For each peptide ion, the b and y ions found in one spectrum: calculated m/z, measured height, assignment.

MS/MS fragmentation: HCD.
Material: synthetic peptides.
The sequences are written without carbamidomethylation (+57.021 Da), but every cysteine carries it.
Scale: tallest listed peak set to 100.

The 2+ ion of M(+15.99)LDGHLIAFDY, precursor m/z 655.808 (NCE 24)
182.081 43 y1
261.127 7 b2
297.108 100 y2
342.163 1 b6(2+)
376.154 2 b3
398.705 4 b7(2+)
434.223 22 b8(2+)
444.177 22 y3
507.758 10 b9(2+)
515.214 20 y4
565.271 84 b10(2+)
570.234 4 b5
628.298 2 y5
683.318 14 b6
741.382 1 y6
796.402 60 b7
867.439 53 b8
878.441 1 y7
935.462 2 y8
1014.508 60 b9
1050.489 9 y9
1129.535 36 b10
1163.573 1 y10

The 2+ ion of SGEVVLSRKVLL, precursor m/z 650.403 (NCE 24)
145.061 6 b2
245.186 19 y2
274.103 47 b3
344.254 4 y3
373.172 43 b4
414.787 2 y7(2+)
464.321 12 y8(2+)
472.240 26 b5
472.349 3 y4
478.780 7 b9(2+)
513.855 27 y9(2+)
528.314 100 b10(2+)
578.377 11 y10(2+)
584.856 87 b11(2+)
606.887 6 y11(2+)
628.450 6 y5
672.356 2 b7
715.482 24 y6
828.567 29 y7
927.635 26 y8
956.552 11 b9
1026.703 5 y9
1055.621 9 b10

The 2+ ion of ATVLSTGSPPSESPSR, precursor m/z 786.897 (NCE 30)
173.092 9 b2
175.119 9 y1
262.151 35 y2
272.160 22 b3
359.204 10 y3
385.245 9 b4
428.712 18 y8(2+)
446.236 17 y4
472.277 6 b5
575.278 5 y5
759.363 11 y7
856.416 100 y8
943.448 26 y9
1000.469 48 y10
1101.517 39 y11
1188.549 45 y12
1301.633 12 y13

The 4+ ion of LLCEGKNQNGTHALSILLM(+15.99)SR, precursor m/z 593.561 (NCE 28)
175.119 3 y1
205.097 1 y3(2+)
227.175 31 b2
261.639 6 y4(2+)
262.151 4 y2
318.181 8 y5(2+)
374.723 1 y6(2+)
387.206 6 b3
409.186 16 y3
418.239 1 y7(2+)
451.551 2 b12(3+)
472.237 1 b8(2+)
475.230 6 b13(3+)
512.924 3 b14(3+)
516.249 1 b4
522.270 34 y4
541.935 6 b15(3+)
578.829 3 y10(2+)
579.630 1 b16(3+)
619.332 7 y17(3+)
635.354 22 y5
657.864 2 y12(2+)
662.346 11 y18(3+)
676.822 4 b12(2+)
701.365 2 b6
712.341 6 b13(2+)
714.885 4 y13(2+)
715.690 100 y19(3+)
748.439 4 y6
753.384 22 y20(3+)
768.883 4 b14(2+)
778.914 2 y14(2+)
812.399 14 b15(2+)
835.471 12 y7
835.936 2 y15(2+)
868.941 9 b16(2+)
925.483 3 b17(2+)
928.494 2 y17(2+)
948.555 4 y8
1019.592 2 y9